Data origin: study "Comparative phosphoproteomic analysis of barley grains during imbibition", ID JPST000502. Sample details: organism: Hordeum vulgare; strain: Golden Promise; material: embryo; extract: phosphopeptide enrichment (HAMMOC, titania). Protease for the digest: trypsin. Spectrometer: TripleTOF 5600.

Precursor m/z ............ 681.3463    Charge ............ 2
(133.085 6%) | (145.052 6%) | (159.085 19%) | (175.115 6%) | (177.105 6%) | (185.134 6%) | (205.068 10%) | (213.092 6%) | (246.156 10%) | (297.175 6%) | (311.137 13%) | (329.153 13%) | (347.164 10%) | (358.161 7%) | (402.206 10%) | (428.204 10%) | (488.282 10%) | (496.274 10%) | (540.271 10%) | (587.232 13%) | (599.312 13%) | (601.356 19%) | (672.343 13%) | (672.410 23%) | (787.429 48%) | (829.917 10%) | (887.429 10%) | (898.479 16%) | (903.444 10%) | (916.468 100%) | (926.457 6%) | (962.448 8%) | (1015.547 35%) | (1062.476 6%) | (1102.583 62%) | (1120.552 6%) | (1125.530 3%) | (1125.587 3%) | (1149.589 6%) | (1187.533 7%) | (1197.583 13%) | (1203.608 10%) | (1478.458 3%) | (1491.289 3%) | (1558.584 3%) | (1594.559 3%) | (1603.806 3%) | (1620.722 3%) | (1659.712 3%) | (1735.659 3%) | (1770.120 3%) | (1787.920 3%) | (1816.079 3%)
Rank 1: SATSVEDALEIAR [high, 99%]
Calculated monoisotopic mass: 1360.6834 Da | Error: -3.9 ppm | Bonds covered: 9 of 12 | Measured neutral mass: 1360.678 Da
Fragment assignments: 246.156: y2 | 488.282: y4 | 601.356: y5 | 672.343: precursor-18^2+ | 672.410: y6 | 787.429: y7 | 898.479: y8-18 | 916.468: y8 | 1015.547: y9 | 1102.583: y10 | 1203.608: y11